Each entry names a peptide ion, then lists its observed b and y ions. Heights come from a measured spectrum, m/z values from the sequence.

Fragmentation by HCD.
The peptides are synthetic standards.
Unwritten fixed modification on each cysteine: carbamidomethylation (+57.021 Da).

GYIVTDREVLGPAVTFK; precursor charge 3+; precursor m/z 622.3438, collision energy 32
147.11 [15] = y1;
221.09 [29] = b2;
294.18 [17] = y2;
331.70 [13] = y6(2+);
334.18 [23] = b3;
360.21 [4] = y7(2+);
395.23 [25] = y3;
433.24 [1] = b4;
494.30 [8] = y4;
534.29 [1] = b5;
565.33 [6] = y5;
608.86 [9] = y11(2+);
662.39 [16] = y6;
666.37 [7] = y12(2+);
716.89 [66] = y13(2+);
719.41 [32] = y7;
766.43 [100] = y14(2+);
822.97 [46] = y15(2+);
832.49 [15] = y8;
934.46 [13] = b8;
1033.53 [12] = b9;
1060.60 [1] = y10;
1146.62 [3] = b10;
1203.64 [2] = b11

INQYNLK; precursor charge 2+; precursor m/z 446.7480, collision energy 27
147.11 [9] = y1;
228.13 [19] = b2;
260.20 [7] = y2;
333.18 [1] = y5(2+);
356.19 [4] = b3;
374.24 [15] = y3;
390.21 [5] = y6(2+);
519.26 [3] = b4;
537.30 [29] = y4;
633.30 [6] = b5;
665.36 [44] = y5;
779.40 [100] = y6

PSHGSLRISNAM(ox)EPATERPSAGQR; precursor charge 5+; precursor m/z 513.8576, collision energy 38
175.12 [10] = y1;
185.09 [3] = b2;
308.16 [1] = y6(2+);
322.15 [2] = b3;
350.52 [2] = b10(3+);
360.20 [2] = y3;
368.20 [2] = b7(2+);
374.20 [2] = b11(3+);
386.21 [6] = y7(2+);
390.54 [9] = y11(3+);
424.74 [2] = b8(2+);
431.24 [2] = y4;
450.74 [5] = y8(2+);
468.26 [5] = b9(2+);
501.26 [28] = y9(2+);
518.27 [2] = y5;
525.28 [41] = b10(2+);
536.78 [38] = y10(2+);
560.80 [43] = b11(2+);
585.30 [100] = y11(2+);
615.32 [18] = y6;
634.31 [6] = b12(2+);
649.83 [10] = y12(2+);
698.84 [2] = b13(2+);
735.39 [1] = b7;
1049.55 [1] = b10;
1050.53 [1] = y19(2+);
1120.59 [1] = b11

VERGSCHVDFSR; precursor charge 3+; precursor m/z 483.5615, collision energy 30
175.12 [10] = y1;
229.12 [2] = b2;
262.15 [4] = y2;
380.69 [16] = y6(2+);
385.22 [1] = b3;
409.22 [39] = y3;
413.68 [64] = b7(2+);
442.24 [1] = b4;
463.22 [12] = b8(2+);
520.73 [16] = b9(2+);
524.25 [100] = y4;
529.27 [5] = b5;
532.73 [4] = y9(2+);
610.78 [2] = y10(2+);
623.31 [66] = y5;
675.30 [6] = y11(2+);
689.30 [41] = b6;
760.37 [6] = y6;
826.36 [20] = b7

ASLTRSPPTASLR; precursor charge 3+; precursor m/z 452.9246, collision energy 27
159.08 [20] = b2;
175.12 [6] = y1;
223.64 [1] = y4(2+);
265.16 [2] = b5(2+);
272.16 [1] = b3;
288.20 [1] = y2;
308.67 [5] = b6(2+);
322.69 [4] = y6(2+);
357.20 [8] = b7(2+);
371.22 [13] = y7(2+);
373.21 [2] = b4;
375.24 [11] = y3;
405.73 [5] = b8(2+);
446.27 [21] = y4;
456.25 [1] = b9(2+);
492.78 [7] = y9(2+);
529.31 [6] = b5;
543.31 [58] = y10(2+);
547.32 [27] = y5;
599.85 [100] = y11(2+);
616.34 [22] = b6;
643.36 [54] = y12(2+);
644.37 [47] = y6;
713.39 [1] = b7;
741.43 [4] = y7;
810.45 [1] = b8;
828.46 [4] = y8;
911.49 [2] = b9

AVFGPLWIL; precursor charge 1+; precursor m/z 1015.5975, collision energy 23
431.27 [3] = y3;
585.34 [37] = b6;
641.40 [23] = y5;
698.42 [30] = y6;
771.42 [100] = b7;
845.49 [37] = y7;
884.50 [94] = b8

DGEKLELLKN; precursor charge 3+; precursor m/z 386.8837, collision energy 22
133.06 [14] = y1;
173.06 [12] = b2;
187.62 [6] = y3(2+);
244.17 [16] = y4(2+);
261.16 [29] = y2;
272.14 [2] = b5(2+);
302.10 [3] = b3;
336.66 [14] = b6(2+);
365.23 [1] = y6(2+);
374.24 [57] = y3;
393.21 [3] = b7(2+);
429.28 [15] = y7(2+);
430.19 [8] = b4;
487.32 [38] = y4;
493.80 [25] = y8(2+);
513.80 [15] = b9(2+);
522.31 [100] = y9(2+);
543.28 [13] = b5;
616.37 [8] = y5;
672.32 [28] = b6;
729.45 [4] = y6;
785.40 [6] = b7;
898.49 [3] = b8

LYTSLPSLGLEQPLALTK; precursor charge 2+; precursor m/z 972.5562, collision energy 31
147.11 [6] = y1;
248.16 [9] = y2;
277.15 [26] = b2;
361.24 [8] = y3;
378.20 [11] = b3;
432.28 [6] = y4;
465.23 [13] = b4;
578.32 [8] = b5;
642.42 [35] = y6;
683.90 [18] = y13(2+);
740.44 [3] = y14(2+);
770.48 [7] = y7;
899.52 [9] = y8;
1012.60 [5] = y9;
1069.63 [26] = y10;
1182.71 [7] = y11;
1269.74 [6] = y12;
1366.79 [100] = y13